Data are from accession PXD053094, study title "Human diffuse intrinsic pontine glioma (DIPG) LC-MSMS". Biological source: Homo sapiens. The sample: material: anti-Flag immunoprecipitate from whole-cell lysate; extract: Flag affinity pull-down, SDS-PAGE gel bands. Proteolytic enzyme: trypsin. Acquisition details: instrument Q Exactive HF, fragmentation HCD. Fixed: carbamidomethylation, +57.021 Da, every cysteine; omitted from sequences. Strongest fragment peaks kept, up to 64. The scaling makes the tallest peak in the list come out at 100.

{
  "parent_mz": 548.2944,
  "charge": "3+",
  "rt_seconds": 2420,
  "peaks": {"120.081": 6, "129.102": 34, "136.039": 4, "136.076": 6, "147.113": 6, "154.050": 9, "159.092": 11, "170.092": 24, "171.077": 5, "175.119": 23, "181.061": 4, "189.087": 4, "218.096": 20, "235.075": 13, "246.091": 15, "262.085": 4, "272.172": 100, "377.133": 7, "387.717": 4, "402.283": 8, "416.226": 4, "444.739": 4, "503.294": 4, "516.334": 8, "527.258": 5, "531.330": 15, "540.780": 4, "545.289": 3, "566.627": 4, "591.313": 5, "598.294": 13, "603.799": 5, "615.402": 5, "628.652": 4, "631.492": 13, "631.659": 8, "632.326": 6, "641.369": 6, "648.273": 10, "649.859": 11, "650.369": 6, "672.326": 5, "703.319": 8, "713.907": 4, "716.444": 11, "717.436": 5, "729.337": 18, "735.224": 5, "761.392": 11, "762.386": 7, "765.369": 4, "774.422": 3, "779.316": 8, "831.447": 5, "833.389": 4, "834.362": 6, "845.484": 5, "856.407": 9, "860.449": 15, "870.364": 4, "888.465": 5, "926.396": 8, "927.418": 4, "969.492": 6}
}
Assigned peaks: y1 +R (175.119); y5 (615.402); y6 +T (716.444); y7 +E (845.484); y11 2+ (649.859); y12 2+ +K (713.907); a2 (189.087)
Interpretation: SEKPLNEETVVNKR, probability 90%
Mods: none
Share of listed intensity explained: 10%
Bonds covered: 6 of 13
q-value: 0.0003
Organism: Homo sapiens
Neutral mass: 1641.861 Da